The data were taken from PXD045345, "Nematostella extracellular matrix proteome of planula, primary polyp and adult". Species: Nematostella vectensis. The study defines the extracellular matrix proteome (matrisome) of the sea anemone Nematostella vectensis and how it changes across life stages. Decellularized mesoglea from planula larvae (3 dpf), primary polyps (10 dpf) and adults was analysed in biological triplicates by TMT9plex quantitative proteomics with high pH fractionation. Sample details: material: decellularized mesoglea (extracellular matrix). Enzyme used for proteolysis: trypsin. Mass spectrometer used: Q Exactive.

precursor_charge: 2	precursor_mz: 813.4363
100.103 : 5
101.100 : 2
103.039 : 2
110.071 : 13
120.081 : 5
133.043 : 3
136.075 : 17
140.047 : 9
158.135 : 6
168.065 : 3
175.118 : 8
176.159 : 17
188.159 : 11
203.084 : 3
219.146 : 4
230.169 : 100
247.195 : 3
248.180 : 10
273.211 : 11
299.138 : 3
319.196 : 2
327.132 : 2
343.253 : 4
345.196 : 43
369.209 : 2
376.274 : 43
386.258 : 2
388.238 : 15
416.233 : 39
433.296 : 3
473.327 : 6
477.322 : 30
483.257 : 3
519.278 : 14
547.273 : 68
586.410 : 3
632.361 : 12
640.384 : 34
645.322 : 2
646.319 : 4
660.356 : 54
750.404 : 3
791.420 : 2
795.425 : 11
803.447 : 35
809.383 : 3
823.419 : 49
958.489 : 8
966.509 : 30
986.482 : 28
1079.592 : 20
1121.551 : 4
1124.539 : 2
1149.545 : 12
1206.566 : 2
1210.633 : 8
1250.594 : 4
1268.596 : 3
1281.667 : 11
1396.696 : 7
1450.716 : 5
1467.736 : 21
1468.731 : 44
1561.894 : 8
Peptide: [+229.1629]-DAMLYYYTK[+229.1629] - confident
Chemical formula: C71[13C]8H118N12[15N]2O20S
Theoretical neutral mass: 1624.8577 Da
Error: +0.2 ppm
Matched intensity: 74%
Bonds covered: 8 of 8
Organism: Nematostella vectensis
Peak annotations: 230.169 [intact tag]; 547.273 [b3]; 660.356 [b4]; 823.419 [b5]; 345.196 [b1]; 376.274 [y1]; 416.233 [b2]; 803.447 [y4]; 640.384 [y3]; 477.322 [y2]; 966.509 [y5]; 986.482 [b6]; 1079.592 [y6]; 136.075 [immonium Y]; 388.238 [a2]; 519.278 [a3]; 1149.545 [b7]; 632.361 [a4]; 1281.667 [y8]; 795.425 [a5]; 1210.633 [y7]; 958.489 [a6]; 1250.594 [b8]; 1121.551 [a7]; 299.138 [internal YY-CO]; 203.084 [internal AM]; 327.132 [internal YY]